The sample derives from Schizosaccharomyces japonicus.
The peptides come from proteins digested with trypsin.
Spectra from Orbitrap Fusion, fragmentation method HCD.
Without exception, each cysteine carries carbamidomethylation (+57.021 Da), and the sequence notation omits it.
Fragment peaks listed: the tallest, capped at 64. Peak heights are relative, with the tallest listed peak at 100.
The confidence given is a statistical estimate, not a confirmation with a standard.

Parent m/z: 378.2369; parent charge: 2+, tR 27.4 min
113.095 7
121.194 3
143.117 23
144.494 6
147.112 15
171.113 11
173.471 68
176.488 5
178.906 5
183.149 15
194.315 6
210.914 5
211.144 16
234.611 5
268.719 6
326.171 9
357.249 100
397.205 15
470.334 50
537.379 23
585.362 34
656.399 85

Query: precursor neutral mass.
754.459 Da, from (m/z − 1.00728) × 2.

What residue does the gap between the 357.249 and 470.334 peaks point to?
That is a gap of 113.085, so it matches leucine or isoleucine (L/I) (residue mass 113.084).

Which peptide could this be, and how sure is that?
VADLPIK
Confidence in the match: 0.99

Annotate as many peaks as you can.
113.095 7 unknown
121.194 3 unknown
143.117 23 a2+
144.494 6 unknown
147.112 15 y1+
171.113 11 b2+
173.471 68 unknown
176.488 5 unknown
178.906 5 unknown
183.149 15 internal-LP-CO
194.315 6 unknown
210.914 5 unknown
211.144 16 internal-LP
234.611 5 unknown
268.719 6 unknown
326.171 9 internal-DLP
357.249 100 y3+
397.205 15 internal-ADLP
470.334 50 y4+
537.379 23 unknown
585.362 34 y5+
656.399 85 y6+

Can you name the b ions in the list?
b2.